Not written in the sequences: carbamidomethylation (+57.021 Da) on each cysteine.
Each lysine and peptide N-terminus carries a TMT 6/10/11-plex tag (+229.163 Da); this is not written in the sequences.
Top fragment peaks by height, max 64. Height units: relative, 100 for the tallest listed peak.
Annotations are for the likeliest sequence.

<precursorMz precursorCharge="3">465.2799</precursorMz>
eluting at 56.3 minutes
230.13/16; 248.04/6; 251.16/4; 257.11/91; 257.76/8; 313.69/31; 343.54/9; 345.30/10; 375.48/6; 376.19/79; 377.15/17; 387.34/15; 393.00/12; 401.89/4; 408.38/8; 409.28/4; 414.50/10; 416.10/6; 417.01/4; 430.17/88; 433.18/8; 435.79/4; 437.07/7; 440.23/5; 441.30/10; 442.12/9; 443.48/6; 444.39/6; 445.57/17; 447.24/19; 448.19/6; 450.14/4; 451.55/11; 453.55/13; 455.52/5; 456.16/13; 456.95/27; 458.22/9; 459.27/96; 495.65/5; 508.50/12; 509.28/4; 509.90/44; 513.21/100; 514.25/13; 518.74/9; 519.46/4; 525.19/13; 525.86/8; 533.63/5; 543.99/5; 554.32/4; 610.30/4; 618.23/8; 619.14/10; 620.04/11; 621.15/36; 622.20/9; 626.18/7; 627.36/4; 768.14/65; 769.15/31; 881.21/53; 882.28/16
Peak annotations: 257.11 -> y2++; 313.69 -> y3++; 376.19 -> y1; 377.15 -> y1 iso1; 387.34 -> y4++; 430.17 -> a2; 441.30 -> b5++; 458.22 -> b2; 459.27 -> precursor-H2O+++; 509.90 -> b6++; 513.21 -> y2; 514.25 -> y2 iso1; 525.19 -> y6++; 621.15 -> b3; 622.20 -> b3 iso1; 626.18 -> y3; 768.14 -> b4; 769.15 -> b4 iso1; 881.21 -> b5; 882.28 -> b5 iso1
Rank 1: DIYFLHK
Certainty: 98%
PTMs: only the fixed ones; Matched intensity: 70%; Bonds covered: 6 of 6; Neutral mass: 1392.818 Da; Order not shown by the fragments: none

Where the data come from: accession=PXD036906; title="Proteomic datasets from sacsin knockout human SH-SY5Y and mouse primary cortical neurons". The sample analysed here came from Mus musculus. Enzymatic digestion was performed using trypsin. Peptide fragmentation: CID. Fragment tolerance: 0.5 m/z.